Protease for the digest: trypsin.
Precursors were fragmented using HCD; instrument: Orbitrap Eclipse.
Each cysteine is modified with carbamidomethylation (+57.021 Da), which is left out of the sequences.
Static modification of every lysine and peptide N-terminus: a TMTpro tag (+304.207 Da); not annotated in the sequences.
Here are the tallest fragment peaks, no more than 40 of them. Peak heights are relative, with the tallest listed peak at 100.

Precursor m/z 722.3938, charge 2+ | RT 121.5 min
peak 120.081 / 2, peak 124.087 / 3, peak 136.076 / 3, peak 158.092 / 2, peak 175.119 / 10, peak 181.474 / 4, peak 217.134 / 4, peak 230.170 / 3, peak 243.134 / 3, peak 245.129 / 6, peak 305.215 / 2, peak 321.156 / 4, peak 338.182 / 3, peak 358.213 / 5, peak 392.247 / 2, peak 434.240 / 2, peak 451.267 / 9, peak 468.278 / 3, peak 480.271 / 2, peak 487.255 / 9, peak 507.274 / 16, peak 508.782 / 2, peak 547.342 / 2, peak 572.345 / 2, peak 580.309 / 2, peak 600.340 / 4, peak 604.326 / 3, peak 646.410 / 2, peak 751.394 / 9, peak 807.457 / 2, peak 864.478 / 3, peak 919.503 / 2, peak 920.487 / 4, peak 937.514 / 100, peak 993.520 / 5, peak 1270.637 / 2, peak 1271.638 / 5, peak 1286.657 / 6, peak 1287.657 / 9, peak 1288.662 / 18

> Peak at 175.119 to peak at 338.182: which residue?
The peaks are 163.063 apart, matching tyrosine (Y) with residue mass 163.063.

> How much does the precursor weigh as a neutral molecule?
Computed: 1442.773 Da. Method: (m/z − 1.00728) × 2.

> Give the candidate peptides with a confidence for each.
SDPFLELYR, very strong

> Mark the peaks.
y_7 = 937.514, b_2 = 507.274, y_1 = 175.119, b_4 = 751.394, internal-PFLE = 487.255, y_3 = 451.267, internal-PF = 245.129, internal-PFL = 358.213, b_6 = 993.520, y_7-NH3 = 920.487, internal-PFLEL = 600.340, y_2-NH3 = 321.156, internal-PF-CO = 217.134, b_3 = 604.326, imm Y = 136.076, b_5 = 864.478, internal-LE = 243.134, y_2 = 338.182, imm F = 120.081, intact tag = 305.215, y_1-NH3 = 158.092, y_4 = 580.309, b_1 = 392.247, y_7-H2O = 919.503, y_3-NH3 = 434.240